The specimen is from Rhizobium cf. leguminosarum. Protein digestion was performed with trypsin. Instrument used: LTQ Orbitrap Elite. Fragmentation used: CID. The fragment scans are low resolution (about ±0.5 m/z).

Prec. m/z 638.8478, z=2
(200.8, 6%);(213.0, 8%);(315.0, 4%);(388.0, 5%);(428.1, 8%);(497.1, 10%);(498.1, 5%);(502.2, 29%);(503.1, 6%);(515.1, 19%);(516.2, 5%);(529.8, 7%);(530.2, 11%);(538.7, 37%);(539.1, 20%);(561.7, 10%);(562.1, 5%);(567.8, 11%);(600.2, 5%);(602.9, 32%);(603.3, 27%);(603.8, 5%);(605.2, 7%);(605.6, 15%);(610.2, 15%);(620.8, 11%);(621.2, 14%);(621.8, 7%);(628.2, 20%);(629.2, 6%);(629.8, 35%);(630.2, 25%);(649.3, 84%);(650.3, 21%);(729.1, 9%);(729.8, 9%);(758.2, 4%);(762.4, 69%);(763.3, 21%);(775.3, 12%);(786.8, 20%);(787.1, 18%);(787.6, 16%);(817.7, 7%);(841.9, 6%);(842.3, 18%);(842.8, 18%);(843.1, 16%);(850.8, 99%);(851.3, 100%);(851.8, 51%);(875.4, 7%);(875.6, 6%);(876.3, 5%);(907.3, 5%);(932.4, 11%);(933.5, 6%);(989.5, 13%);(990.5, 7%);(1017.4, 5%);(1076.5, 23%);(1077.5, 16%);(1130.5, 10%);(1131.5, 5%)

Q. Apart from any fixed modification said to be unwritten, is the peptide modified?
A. Negative.

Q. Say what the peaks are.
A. 502.2 y4+, 649.3 y5+ +F, 762.4 y6+ +I, 875.4 y7+ +L, 932.4 y8+ +G, 989.5 y9+ +G, 1076.5 y10+ +S, 538.7 y10++, 603.3 y11++ +E, 515.1 b6+, 628.2 b7+ +I, 775.3 b8+ +F, 1017.4 b10+ +NQ, 1130.5 b11+ +L, 529.8 y10-H2O++, 497.1 b6-H2O+, 610.2 b7-H2O+, 600.2 a7+, 629.8 prec-H2O++, 503.1 y4+ isotope, 516.2 b6+ isotope, 629.2 b7+ isotope, 650.3 y5+ isotope, 763.3 y6+ isotope, 933.5 y8+ isotope, 990.5 y9+ isotope, 1077.5 y10+ isotope, 1131.5 b11+ isotope

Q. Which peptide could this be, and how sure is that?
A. AESGGLIFNQLK
Chance of being right: 99%

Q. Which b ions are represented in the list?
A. b6, b7, b8, b10 and b11.

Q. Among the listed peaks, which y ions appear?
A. y4, y5, y6, y7, y8, y9, y10 and y11.